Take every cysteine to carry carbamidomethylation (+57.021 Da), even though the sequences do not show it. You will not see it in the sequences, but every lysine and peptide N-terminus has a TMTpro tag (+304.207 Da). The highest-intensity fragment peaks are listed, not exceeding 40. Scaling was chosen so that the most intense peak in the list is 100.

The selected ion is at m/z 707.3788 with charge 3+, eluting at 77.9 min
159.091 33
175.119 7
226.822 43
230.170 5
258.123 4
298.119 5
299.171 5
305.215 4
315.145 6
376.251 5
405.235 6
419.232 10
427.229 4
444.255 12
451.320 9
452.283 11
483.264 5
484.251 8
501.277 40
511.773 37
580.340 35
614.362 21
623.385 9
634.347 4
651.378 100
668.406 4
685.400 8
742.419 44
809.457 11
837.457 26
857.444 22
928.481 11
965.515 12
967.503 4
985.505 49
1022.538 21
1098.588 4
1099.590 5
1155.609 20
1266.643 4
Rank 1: FQAWQGLGADGAIGPATR [confident, 99%]
Formula: C89[13C]7H147N25[15N]2O27; Mass error: +0.5 ppm; Matched intensity: 81%; Cleavages seen: 15 of 17; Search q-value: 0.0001; Neutral mass: 2119.115 Da; Order taken from the database: P15-T17
Annotation:
175.12 y1
444.26 y4
501.28 y5
614.36 y6
685.40 y7
742.42 y8
857.44 y9
928.48 y10
985.51 y11
1098.59 y12
1155.61 y13
452.28 b1
580.34 b2
651.38 b3
837.46 b4
965.52 b5
1022.54 b6
427.23 y4-NH3
483.26 y5-H2O
484.25 y5-NH3
299.17 y6-NH3++
1266.64 y14-NH3
634.35 b3-NH3
623.39 a3
809.46 a4
258.12 int(AW)
315.15 int(WQ)
159.09 Imm-W
305.22 intact tag
1099.59 y12 M+1

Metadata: Enzymatic digestion was performed using trypsin. The instrument was Orbitrap Fusion Lumos.